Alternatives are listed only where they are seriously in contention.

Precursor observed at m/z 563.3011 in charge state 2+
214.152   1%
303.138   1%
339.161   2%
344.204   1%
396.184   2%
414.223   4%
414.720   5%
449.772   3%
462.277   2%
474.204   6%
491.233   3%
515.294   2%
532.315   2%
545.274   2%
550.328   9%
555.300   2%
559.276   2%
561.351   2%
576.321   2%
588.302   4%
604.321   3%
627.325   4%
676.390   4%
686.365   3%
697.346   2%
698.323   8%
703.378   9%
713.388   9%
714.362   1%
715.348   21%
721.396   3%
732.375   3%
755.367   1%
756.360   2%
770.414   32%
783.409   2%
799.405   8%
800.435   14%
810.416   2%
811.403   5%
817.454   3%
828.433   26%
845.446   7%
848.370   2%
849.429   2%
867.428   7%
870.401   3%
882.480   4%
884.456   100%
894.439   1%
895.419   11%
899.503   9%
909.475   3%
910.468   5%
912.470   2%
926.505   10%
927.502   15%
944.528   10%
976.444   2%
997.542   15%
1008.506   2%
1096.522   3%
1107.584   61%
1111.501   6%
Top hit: QINGYRIVY
P(correct): 99%
PTMs: none
Molecular formula: C52H80N14O14
Calculated mass: 1124.5978 Da
Intensity explained: 57%
Backbone bonds with an ion: 8 of 8
Organism: Homo sapiens
Precursor neutral mass: 1124.588 Da
Ion assignments:
* 884.456 = y7
* 770.414 = y6
* 828.433 = b7-NH3
* 715.348 = b6-NH3
* 927.502 = b8-NH3
* 997.542 = y8
* 926.505 = b8-H2O
* 944.528 = b8
* 550.328 = y4
* 713.388 = y5
* 867.428 = y7-NH3
* 845.446 = b7
* 414.720 = b7-NH3^2
* 414.223 = b7-H2O^2
* 732.375 = b6
* 491.233 = int(NGYR)
* 817.454 = a7
* 532.315 = y4-H2O
* 396.184 = b4-NH3
* 339.161 = b3-NH3
* 714.362 = b6-H2O
* 214.152 = a2

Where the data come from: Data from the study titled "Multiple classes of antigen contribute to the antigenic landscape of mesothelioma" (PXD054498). Sample from Homo sapiens. Recorded for this sample: material: pleural effusion cells; clinical group: epithelioid malignant pleural mesothelioma; extract: HLA class I peptides (W6/32 immunoprecipitation). The experiment did not involve protease digestion of the sample. The instrument in this experiment was Bruker Daltonics timsTOF series.